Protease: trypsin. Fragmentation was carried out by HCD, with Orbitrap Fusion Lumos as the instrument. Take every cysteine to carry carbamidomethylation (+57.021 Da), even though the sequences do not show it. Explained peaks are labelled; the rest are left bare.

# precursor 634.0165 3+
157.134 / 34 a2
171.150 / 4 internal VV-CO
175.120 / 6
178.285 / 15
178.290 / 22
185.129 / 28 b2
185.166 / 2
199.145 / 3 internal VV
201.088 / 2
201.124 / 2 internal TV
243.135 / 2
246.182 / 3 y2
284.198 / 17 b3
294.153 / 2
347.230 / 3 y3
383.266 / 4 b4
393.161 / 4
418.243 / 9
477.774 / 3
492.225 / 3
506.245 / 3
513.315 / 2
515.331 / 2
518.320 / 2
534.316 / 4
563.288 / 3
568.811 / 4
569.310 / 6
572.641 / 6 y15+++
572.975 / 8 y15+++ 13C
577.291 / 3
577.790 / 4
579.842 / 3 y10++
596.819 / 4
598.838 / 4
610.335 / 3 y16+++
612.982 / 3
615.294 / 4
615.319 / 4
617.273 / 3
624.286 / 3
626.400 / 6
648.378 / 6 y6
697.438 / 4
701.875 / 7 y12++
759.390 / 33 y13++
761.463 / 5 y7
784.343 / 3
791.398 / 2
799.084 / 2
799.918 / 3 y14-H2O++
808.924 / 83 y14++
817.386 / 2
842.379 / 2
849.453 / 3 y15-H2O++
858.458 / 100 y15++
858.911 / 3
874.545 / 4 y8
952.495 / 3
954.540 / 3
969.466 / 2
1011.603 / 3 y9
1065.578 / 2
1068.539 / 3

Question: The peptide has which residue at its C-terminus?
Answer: K, lysine.

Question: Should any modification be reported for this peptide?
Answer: No reportable modification.

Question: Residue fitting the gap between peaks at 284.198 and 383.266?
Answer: The separation is 99.068, consistent with valine (V) at residue mass 99.068.

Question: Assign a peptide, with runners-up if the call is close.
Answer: ALVVDDEFHLIGMITVK
P(correct): 99%